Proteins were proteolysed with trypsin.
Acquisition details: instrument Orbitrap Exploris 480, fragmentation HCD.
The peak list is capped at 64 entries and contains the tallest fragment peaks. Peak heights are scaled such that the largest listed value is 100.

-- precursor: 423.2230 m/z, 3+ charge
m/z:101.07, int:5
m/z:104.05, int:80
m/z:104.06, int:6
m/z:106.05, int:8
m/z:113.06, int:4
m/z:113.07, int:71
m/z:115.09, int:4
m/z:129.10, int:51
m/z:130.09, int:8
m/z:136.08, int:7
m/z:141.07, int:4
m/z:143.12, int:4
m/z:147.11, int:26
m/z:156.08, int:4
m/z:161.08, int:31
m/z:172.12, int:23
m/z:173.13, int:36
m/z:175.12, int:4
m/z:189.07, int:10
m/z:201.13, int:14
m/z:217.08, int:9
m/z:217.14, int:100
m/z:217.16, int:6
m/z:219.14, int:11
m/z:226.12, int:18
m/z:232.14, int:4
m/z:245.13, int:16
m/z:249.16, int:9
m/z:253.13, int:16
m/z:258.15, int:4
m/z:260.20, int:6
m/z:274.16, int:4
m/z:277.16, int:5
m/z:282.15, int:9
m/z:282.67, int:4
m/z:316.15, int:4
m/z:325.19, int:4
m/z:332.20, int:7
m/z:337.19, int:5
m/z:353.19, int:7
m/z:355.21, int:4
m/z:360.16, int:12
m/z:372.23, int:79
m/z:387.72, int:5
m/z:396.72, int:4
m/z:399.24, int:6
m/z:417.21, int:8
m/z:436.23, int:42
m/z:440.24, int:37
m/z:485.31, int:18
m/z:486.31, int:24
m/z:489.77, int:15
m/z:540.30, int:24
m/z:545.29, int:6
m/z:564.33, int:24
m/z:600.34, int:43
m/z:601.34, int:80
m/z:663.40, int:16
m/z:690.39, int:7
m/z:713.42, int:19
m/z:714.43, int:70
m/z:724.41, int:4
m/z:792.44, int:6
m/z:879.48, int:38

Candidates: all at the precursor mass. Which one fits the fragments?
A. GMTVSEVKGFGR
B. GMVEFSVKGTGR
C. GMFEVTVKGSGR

Candidate A.

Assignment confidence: confident, 99%
Peak assignments: 175.12 [y1], 232.14 [y2], 436.23 [y4], 564.33 [y5], 282.67 [y5^2], 663.40 [y6], 332.20 [y6^2], 792.44 [y7], 396.72 [y7^2], 879.48 [y8], 440.24 [y8^2], 489.77 [y9^2], 540.30 [y10^2], 189.07 [b2], 274.16 [y5-17^2], 387.72 [y7-18^2], 161.08 [a2], 316.15 [internal VSE], 104.05 [immonium M]
Probably mixed in: MLDLPQK [z=2] - 147.11 [y1], 245.13 [b2], 360.16 [b3], 372.23 [y3], 485.31 [y4], 600.34 [y5], 713.42 [y6]